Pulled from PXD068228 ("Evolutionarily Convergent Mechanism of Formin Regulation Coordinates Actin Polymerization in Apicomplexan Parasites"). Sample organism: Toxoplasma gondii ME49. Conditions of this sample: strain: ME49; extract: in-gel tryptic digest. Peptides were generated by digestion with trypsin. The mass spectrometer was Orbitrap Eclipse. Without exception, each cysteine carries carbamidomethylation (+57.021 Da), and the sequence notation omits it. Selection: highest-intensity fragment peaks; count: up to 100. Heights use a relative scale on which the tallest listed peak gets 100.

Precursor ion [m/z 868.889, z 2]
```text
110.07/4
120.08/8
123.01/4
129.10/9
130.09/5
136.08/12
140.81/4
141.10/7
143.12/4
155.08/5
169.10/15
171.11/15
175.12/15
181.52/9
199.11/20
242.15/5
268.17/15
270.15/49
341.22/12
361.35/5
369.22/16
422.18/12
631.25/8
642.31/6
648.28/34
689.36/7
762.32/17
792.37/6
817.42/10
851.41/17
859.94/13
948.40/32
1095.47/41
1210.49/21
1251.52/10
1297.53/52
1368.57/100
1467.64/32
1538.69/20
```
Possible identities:
1. TPAVASDFWNPESCR [confident, 99%]
Theoretical neutral mass: 1735.7624 Da | Bond coverage: 11 of 14 | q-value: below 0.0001 | From protein: Uncharacterized protein (TGME49_214600, S8G4F0) | Location: 1169-1183 | Organism: Toxoplasma gondii | Precursor neutral mass: 1735.763 Da
Assignments: y11 1368.57, y10 1297.53, b3 270.15, y8 1095.47, y5 648.28, y7 948.40, y12 1467.64, y9 1210.49, b2 199.11, y13 1538.69, y6 762.32, b4 369.22, y1 175.12, internal PA 169.10, internal PAV 268.17, a2 171.11, a4 341.22, y3 422.18, y5-NH3 631.25, imm(F) 120.08, internal PA-CO 141.10, b7 642.31, a3 242.15